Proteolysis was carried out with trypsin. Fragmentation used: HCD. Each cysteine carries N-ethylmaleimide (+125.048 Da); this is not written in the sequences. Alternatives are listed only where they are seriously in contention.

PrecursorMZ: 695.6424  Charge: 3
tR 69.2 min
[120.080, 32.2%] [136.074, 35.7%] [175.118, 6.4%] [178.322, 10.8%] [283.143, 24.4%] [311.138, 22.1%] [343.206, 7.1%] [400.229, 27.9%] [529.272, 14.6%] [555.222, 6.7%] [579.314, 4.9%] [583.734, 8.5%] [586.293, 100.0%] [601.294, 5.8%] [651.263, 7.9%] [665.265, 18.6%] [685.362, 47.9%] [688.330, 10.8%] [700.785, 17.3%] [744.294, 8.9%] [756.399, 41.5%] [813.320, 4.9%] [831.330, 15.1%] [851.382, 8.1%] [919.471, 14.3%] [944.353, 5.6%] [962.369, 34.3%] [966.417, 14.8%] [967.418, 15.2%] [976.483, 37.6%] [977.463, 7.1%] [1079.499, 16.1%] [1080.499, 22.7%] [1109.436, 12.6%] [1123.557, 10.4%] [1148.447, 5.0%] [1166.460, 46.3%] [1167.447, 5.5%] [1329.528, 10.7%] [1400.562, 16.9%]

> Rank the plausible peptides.
ERDPMDSMFGYAVGEGPAR
Match probability: 99%

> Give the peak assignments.
immonium F at 120.080 | immonium Y at 136.074 | y1 at 175.118 | y3 at 343.206 | y4 at 400.229 | y5 at 529.272 | b9++ at 555.222 | b10++ at 583.734 | y6 at 586.293 | b11++ at 665.265 | y7 at 685.362 | b12++ at 700.785 | b6 at 744.294 | y8 at 756.399 | b7-H2O at 813.320 | b7 at 831.330 | b8-H2O at 944.353 | b8 at 962.369 | y10 at 976.483 | b9 at 1109.436 | y11 at 1123.557 | b10-H2O at 1148.447 | b10 at 1166.460 | b11 at 1329.528 | b12 at 1400.562

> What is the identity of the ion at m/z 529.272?
The ion y5 gives the peak at m/z 529.272; it corresponds to the last 5 residues (EGPAR), charge 1+.

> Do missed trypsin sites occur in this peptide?
The number of missed sites is 1: after R2.

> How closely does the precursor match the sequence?
The deviation from the calculated m/z of 695.6437 is -1.8 ppm.

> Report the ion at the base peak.
That's y6 at m/z 586.293, in other words the last 6 residues (GEGPAR), charge 1+.